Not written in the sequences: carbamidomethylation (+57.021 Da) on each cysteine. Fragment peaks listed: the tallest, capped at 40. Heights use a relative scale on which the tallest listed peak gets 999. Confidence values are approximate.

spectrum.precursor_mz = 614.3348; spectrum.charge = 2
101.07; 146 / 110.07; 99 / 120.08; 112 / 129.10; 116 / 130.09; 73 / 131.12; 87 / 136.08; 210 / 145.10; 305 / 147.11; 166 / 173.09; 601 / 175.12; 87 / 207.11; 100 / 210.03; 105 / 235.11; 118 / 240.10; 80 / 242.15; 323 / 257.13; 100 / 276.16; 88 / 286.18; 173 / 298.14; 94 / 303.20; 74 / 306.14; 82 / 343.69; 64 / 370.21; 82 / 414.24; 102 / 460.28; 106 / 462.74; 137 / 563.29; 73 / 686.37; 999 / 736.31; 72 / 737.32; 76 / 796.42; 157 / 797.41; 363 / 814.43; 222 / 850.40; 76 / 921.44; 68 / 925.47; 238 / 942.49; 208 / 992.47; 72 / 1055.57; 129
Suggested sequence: TALQQPEAIEK - secure, 99%
PTMs: none; Share of listed intensity explained: 76%; Bonds covered: 7 of 10; Protein's organism: Homo sapiens
Identified fragments:
y6: 686.37
b2: 173.09
y7-NH3: 797.41
internal LQ: 242.15
a2: 145.10
y8-NH3: 925.47
y7: 814.43
y8: 942.49
b3: 286.18
y1: 147.11
y7-H2O: 796.42
imm Q: 101.07
y8-H2O++: 462.74
y9: 1055.57
y1-H2O: 129.10
y4: 460.28
b4: 414.24
internal QQ: 257.13
internal PEA: 298.14
y2: 276.16
internal LQQ: 370.21
y1-NH3: 130.09
y6++: 343.69

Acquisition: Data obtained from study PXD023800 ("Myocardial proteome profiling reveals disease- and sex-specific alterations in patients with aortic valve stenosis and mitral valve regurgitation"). The specimen is from Homo sapiens. The proteins had been digested by trypsin. The peptide ions were fragmented by HCD.